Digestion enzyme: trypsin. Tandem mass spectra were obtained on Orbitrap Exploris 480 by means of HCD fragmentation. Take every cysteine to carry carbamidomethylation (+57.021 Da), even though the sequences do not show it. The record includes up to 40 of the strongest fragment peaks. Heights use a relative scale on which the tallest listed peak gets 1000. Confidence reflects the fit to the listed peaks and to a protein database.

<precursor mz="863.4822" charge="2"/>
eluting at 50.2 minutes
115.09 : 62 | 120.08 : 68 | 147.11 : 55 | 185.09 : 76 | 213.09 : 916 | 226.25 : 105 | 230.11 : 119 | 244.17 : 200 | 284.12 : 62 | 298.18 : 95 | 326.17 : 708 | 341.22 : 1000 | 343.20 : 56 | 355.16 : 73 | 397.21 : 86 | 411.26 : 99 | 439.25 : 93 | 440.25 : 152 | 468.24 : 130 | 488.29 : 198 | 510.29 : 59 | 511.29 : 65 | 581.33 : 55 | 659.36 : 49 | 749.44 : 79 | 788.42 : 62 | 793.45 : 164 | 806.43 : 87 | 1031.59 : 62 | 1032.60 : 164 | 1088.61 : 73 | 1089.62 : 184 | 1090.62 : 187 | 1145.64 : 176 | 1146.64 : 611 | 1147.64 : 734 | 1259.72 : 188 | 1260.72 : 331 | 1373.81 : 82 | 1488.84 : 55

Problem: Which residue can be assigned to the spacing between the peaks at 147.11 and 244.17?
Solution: The two peaks differ by 97.06; this matches proline (P), residue mass 97.05.

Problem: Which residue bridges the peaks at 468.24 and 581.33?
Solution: Gap of 113.09 observed, consistent with residue mass 113.08 for leucine or isoleucine (L/I).

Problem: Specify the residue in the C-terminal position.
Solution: K, that is, lysine.

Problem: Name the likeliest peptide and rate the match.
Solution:
1. AAPDLLGGPSVFIFPPK 0.99

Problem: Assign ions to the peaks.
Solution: 147.11 y1 +K | 244.17 y2 +P | 341.22 y3 +P | 488.29 y4 +F | 1031.59 y9 | 1088.61 y10 +G | 1145.64 y11 +G | 355.16 b4 | 468.24 b5 +L | 581.33 b6 +L | 115.09 a2 | 440.25 a5 | 284.12 APD internal | 326.17 PDL internal | 397.21 APDL internal | 439.25 PDLL internal | 120.08 imm. F

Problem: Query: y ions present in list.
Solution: y1, y2, y3, y4, y9, y10 and y11.

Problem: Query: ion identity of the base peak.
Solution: The signal at m/z 341.22 corresponds to y3, namely the last 3 residues (PPK), charge 1+.